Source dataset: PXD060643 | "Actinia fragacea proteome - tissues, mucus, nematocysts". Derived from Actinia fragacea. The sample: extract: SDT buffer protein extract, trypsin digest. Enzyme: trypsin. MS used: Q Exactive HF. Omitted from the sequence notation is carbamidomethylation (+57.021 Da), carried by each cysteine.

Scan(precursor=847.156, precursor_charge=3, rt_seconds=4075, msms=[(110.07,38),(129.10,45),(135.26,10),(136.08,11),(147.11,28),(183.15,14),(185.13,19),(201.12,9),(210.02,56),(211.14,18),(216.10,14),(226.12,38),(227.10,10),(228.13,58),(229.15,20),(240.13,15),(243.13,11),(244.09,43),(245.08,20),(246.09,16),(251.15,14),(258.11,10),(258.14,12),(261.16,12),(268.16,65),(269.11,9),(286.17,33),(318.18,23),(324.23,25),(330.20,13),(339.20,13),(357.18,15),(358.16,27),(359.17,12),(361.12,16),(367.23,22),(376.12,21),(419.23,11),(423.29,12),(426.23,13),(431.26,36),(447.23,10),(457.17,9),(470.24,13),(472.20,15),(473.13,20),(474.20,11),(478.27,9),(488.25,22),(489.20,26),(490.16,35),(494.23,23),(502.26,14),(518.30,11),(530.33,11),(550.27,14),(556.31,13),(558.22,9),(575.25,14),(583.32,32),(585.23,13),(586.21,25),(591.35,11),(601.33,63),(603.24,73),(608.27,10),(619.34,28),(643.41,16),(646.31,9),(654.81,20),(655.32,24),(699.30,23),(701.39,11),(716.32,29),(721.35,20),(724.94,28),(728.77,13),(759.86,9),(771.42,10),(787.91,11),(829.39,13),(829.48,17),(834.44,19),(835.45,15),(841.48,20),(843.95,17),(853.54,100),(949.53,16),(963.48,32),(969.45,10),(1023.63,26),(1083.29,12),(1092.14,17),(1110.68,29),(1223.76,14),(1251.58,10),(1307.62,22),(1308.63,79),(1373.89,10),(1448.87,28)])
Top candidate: NELHNLLEKPQLSGIPILVLGNK 0.99
Modifications: none
Calculated monoisotopic mass: 2538.4534 Da
Backbone bonds with an ion: 17 of 22
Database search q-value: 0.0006
From protein: ADP-ribosylation factor-like protein 8B-A (LOC116301416, A0A6P8IHM7)
Position in protein: 109-131
Residues the ladder does not order: N1-E2, P10-Q11, S13-I15, P16-I17
Assigned peaks:
imm(H)	110.07
y1-H2O	129.10
y1	147.11
a2	216.10
int LSG-H2O	240.13
b2	244.09
int LSG	258.14
y2	261.16
int GIP	268.16
y3	318.18
int IPI	324.23
int PQL	339.20
b3	357.18
int PILV	423.29
int PQLS	426.23
y4	431.26
b4	494.23
y5	530.33
b5	608.27
y6	643.41
b6	721.35
y14++	724.94
b7	834.44
b15-NH3++	835.45
p-NH3+++	841.48
b15++	843.95
y8	853.54
b8	963.48
y19++	1023.63
y20++	1092.14
y11	1110.68
y12	1223.76
y14	1448.87